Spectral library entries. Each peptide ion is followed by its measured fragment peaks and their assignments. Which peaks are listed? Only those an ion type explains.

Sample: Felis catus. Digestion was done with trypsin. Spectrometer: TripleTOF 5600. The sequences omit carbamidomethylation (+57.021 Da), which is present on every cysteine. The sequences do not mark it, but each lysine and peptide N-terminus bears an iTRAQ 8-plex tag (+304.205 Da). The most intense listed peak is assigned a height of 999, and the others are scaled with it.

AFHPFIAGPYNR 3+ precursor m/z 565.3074
1. 110.07|810 (imm. H)
2. 136.08|145 (imm. Y)
3. 155.08|53 (int(GP))
4. 158.09|60 (y1-NH3)
5. 175.12|230 (y1)
6. 217.13|594 (int(PF-CO))
7. 233.13|135 (int(PY-CO))
8. 235.12|65 (int(HP))
9. 245.13|325 (int(PF))
10. 261.13|53 (int(PY))
11. 272.14|95 (y2-NH3)
12. 318.15|48 (int(GPY))
13. 348.26|103 (a1)
14. 358.21|98 (int(PFI))
15. 375.17|63 (int(PYN))
16. 376.25|999 (b1)
17. 495.32|431 (a2)
18. 523.32|923 (b2)
19. 532.26|47 (y4-NH3)
20. 549.28|88 (y4)
21. 589.28|92 (y5-NH3)
22. 606.30|403 (y5)
23. 632.37|172 (a3)
24. 660.31|57 (y6-NH3)
25. 660.38|127 (b3)
26. 677.34|565 (y6)
27. 790.43|358 (y7)
28. 937.48|296 (y8)
29. 1034.54|205 (y9)
30. 1035.54|73 (y9+i)
Match confidence: very high

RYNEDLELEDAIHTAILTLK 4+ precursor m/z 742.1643
1. 110.07|999 (imm. H)
2. 136.08|153 (imm. Y)
3. 221.10|139 (int(HT-H2O))
4. 239.11|134 (int(HT))
5. 451.31|333 (y1)
6. 491.75|643 (b5^2)
7. 548.28|164 (b6^2)
8. 564.39|213 (y2)
9. 634.98|101 (b13^3)
10. 665.46|207 (y3)
11. 778.52|231 (y4)
12. 891.63|151 (y5)
13. 982.49|231 (b5)
14. 1095.59|145 (b6)
15. 1224.62|189 (b7)
16. 1337.70|230 (b8)
17. 1466.73|255 (b9)
18. 1563.76|106 (b10-H2O)
19. 1581.76|839 (b10)
20. 1652.80|551 (b11)
21. 1765.86|115 (b12)
22. 1986.02|147 (b14-H2O)
Match confidence: very high

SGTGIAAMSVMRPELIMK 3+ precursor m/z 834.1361
1. 305.21|257 (cleaved tag)
2. 392.24|277 (b1)
3. 449.26|126 (b2)
4. 451.32|336 (y1)
5. 589.33|113 (b4-H2O)
6. 607.33|322 (b4)
7. 720.43|202 (b5)
8. 791.47|162 (b6)
9. 862.49|155 (b7)
10. 993.53|90 (b8)
11. 1161.61|94 (b10-H2O)
12. 1692.86|99 (b14)
13. 1805.93|97 (b15)
14. 2500.39|999 (prec)
Match confidence: very high